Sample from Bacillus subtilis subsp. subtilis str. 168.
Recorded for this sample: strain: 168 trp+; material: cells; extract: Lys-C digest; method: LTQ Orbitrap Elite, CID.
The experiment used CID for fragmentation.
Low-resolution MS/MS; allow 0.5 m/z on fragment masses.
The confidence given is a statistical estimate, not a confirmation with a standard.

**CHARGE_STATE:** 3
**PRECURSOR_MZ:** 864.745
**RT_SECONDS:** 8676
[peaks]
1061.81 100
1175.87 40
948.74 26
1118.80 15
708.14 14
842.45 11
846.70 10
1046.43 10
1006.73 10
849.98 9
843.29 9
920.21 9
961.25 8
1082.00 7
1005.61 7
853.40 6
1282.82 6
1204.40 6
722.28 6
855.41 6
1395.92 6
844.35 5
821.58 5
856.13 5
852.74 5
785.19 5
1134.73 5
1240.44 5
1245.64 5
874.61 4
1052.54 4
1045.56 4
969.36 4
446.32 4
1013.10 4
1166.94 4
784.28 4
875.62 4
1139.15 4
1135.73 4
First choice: IENNPEGEEEEELINFGRQFAK (confidence 90%)
Modifications: none; Calculated monoisotopic mass: 2591.2140 Da; Intensity explained: 57%; Cleavages seen: 7 of 21; Taxon: Bacillus subtilis
Labelled peaks:
ion	m/z
y18^3	708.14
y20^3	784.28
y14-H2O^2	846.70
y7	853.40
y15^2	920.21
y16^2	948.74
y17^2	1013.10
y18-H2O^2	1052.54
y18^2	1061.81
y19^2	1118.80
y20^2	1175.87